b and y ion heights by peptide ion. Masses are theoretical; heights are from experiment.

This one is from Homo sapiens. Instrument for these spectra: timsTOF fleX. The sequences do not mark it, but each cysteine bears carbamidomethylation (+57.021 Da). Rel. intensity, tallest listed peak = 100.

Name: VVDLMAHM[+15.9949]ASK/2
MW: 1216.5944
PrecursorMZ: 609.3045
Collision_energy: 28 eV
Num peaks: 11
314.171 92 b3
427.255 13 b4
452.217 52 y4
558.296 30 b5
660.313 72 y6
766.392 61 b7
791.354 63 y7
904.438 100 y8
913.427 58 b8
1019.465 97 y9
1071.496 62 b10

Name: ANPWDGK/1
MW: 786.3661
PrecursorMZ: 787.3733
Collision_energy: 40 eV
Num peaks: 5
319.161 73 y3
469.219 23 b4
602.293 100 y5
641.268 36 b6
716.336 47 y6

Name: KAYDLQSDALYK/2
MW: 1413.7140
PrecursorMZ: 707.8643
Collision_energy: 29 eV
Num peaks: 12
363.203 55 b3
478.230 52 b4
494.297 64 y4
591.314 31 b5
824.415 42 y7
937.499 42 y8
992.468 43 b9
1052.526 26 y9
1105.552 100 b10
1215.589 59 y10
1268.616 80 b11
1286.626 73 y11

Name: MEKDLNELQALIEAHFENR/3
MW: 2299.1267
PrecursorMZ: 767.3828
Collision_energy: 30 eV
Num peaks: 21
289.162 58 y2
418.204 61 y3
504.212 44 b4
565.273 48 y4
600.312 100 y10^2
617.296 41 b5
699.869 63 b12^2
799.908 94 b14^2
842.426 50 y14^2
860.382 21 b7
868.438 88 b15^2
898.968 31 y15^2
902.411 45 y7
956.482 26 y16^2
973.466 21 b8
1006.493 50 b17^2
1015.496 48 y8
1020.529 41 y17^2
1172.562 30 b10
1199.617 31 y10
1285.646 17 b11

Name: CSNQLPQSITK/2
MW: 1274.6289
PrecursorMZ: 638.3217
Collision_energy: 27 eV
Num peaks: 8
448.277 46 y4
490.171 96 b4
603.255 53 b5
673.388 100 y6
786.472 21 y7
828.367 44 b7
915.399 8 b8
1028.573 27 y9

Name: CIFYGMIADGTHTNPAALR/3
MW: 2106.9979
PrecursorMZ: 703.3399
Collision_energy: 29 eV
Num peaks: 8
421.190 67 b3
612.310 59 y12^2
641.373 54 y6
742.421 18 y7
762.883 100 y15^2
844.415 42 y16^2
917.949 44 y17^2
1037.549 45 y10

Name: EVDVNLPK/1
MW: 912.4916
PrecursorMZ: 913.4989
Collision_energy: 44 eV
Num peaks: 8
244.166 56 y2
357.250 55 y3
443.214 50 b4
471.293 27 y4
557.257 24 b5
570.361 21 y5
670.341 100 b6
685.388 35 y6

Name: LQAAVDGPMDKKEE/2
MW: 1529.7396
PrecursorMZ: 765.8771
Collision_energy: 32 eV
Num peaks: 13
313.187 96 b3
384.224 42 b4
405.198 98 y3
483.293 49 b5
533.293 76 y4
598.320 48 b6
655.341 22 b7
933.435 24 y8
998.461 100 b10
1048.462 55 y9
1147.530 47 y10
1218.567 13 y11
1254.651 65 b12

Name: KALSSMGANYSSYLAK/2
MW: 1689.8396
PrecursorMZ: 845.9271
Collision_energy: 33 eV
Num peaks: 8
313.223 64 b3
400.255 66 b4
618.328 46 b6
675.349 57 b7
746.387 100 b8
945.468 20 y8
1073.526 84 y10
1378.631 47 y13